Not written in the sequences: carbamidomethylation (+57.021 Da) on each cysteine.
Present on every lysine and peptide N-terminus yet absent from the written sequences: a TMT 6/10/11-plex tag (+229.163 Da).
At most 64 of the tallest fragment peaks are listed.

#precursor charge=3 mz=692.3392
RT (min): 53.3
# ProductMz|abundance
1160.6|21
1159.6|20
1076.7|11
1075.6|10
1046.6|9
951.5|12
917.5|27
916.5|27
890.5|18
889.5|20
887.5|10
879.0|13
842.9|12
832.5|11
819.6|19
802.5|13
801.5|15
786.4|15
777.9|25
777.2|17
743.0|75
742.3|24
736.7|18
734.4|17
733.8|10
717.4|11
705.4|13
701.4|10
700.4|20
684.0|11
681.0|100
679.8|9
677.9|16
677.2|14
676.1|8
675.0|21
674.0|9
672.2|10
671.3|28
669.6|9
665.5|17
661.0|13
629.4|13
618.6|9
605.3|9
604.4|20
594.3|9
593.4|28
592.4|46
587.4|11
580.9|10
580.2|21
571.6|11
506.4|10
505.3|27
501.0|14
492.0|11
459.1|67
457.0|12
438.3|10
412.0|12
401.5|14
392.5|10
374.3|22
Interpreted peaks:
y3	374.3
y4	505.3
y5	592.4
y6	705.4
y7	819.6
y8	916.5
y8^2	459.1
b3	587.4
b4	700.4
b5	801.5
b8	1159.6
b11^2	742.3
y4+i	506.4
b4+i	701.4
Best hit: ENNLTEDNPNLSMAQR
ID confidence: secure
Alternatives: -
Modifications: only the fixed ones | Elemental formula: C81[13C]4H140N25[15N]O32S | Error: +0.3 ppm | Explained intensity: 28% | Bond coverage: 9 of 15 | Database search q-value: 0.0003 | Organism: Homo sapiens | Order taken from the database: E1-N3, E6-N8, A14-R16

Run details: Taxonomy: Homo sapiens. Recorded for this sample: run type: fraction series; strain: Jurkat; material: cells; health: T-cell acute lymphoblastic leukemia cell line; time: 4 hours; tmt channels: vehicle (DMSO) x3, ALV1 1 µM, ALV2 1 µM; fraction: 16. Peptides were generated by digestion with trypsin. Data were collected with CID fragmentation on Orbitrap Fusion Lumos. Fragments were measured at unit resolution, so match them within 0.5 m/z.